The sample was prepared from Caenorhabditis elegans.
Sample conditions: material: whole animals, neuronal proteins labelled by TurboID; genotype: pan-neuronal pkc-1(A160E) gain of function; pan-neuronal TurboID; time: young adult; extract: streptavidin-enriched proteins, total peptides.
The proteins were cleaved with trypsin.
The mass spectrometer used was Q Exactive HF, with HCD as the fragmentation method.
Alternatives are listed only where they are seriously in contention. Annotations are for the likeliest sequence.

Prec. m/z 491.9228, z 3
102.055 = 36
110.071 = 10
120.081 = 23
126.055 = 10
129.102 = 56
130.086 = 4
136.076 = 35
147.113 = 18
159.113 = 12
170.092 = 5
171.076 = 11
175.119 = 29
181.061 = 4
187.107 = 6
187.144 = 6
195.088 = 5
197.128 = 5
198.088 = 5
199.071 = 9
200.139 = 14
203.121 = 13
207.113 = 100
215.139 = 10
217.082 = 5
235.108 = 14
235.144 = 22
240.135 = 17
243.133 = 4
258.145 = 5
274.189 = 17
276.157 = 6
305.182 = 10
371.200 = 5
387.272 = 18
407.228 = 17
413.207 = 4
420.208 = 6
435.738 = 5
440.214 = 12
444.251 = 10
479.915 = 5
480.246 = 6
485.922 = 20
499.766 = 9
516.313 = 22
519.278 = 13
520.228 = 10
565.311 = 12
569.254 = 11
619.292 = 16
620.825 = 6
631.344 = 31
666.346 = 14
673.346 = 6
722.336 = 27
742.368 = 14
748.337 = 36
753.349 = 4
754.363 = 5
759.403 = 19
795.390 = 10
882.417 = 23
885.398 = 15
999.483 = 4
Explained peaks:
175.119  y1 +R
274.189  y2 +V
387.272  y3 +I
516.313  y4 +E
631.344  y5 +D
759.403  y6 +Q
444.251  y7²⁺ +K
565.311  y9²⁺ +LE
673.346  y11²⁺ +SE
742.368  y6-NH3
371.200  y6-H2O²⁺
435.738  y7-NH3²⁺
499.766  y8-H2O²⁺
620.825  y10-H2O²⁺
198.088  b2-H2O
199.071  b2-NH3
440.214  b4-H2O
569.254  b5-H2O
413.207  b7-H2O²⁺
485.922  precursor-H2O³⁺
102.055  imm. E
Proposed peptide: QSELEKQDEIVR
Match confidence: very high, 99%
Mods: none; Formula: C61H104N18O24; Matched intensity: 32%; Bond coverage: 9 of 11; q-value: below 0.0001; From protein: F-actin-capping protein subunit beta (cap-2, P34686); Protein positions: 248-259; Order taken from the database: S2-E3, L4-E5